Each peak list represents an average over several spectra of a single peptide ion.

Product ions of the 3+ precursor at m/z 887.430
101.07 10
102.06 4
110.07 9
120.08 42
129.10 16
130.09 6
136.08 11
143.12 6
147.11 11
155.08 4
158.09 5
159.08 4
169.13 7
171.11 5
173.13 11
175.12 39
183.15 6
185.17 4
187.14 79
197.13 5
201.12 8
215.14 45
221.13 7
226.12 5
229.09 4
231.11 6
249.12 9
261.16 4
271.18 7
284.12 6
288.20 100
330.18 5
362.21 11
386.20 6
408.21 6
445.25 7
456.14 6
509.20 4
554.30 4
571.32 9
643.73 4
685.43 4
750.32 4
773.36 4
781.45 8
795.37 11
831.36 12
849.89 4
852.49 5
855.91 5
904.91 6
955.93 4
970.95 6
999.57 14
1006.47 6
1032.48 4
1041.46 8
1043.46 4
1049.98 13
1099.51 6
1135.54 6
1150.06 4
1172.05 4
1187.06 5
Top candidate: TLFTVSAGGQPAYSQDFAPLPADIR with a potassium ion in place of a proton (+37.956 Da); the site is not settled [near certain, 99%]
Organism: Escherichia coli
Explained peaks: [(101.07, "imm Q"), (120.08, "imm F"), (136.08, "imm Y"), (158.09, "y1-NH3"), (159.08, "int. SA"), (173.13, "int. TV-CO"), (175.12, "y1"), (187.14, "a2"), (197.13, "b2-H2O"), (201.12, "int. TV"), (215.14, "b2"), (221.13, "int. FT-CO"), (226.12, "int. QP"), (231.11, "int. FT-H2O"), (249.12, "int. FT"), (261.16, "int. LF"), (271.18, "y2-NH3"), (284.12, "int. PAD"), (288.20, "y2"), (362.21, "b3"), (386.20, "y3-NH3"), (445.25, "b4-H2O"), (554.30, "y5-NH3"), (571.32, "y5"), (781.45, "y7"), (849.89, "y15 2+"), (852.49, "y8"), (970.95, "y18 2+"), (999.57, "y9"), (1006.47, "y19 2+"), (1041.46, "y20-NH3 2+"), (1049.98, "y20 2+"), (1099.51, "y21 2+")]

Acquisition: The sample was prepared from Escherichia coli. The peptide ions were fragmented by HCD.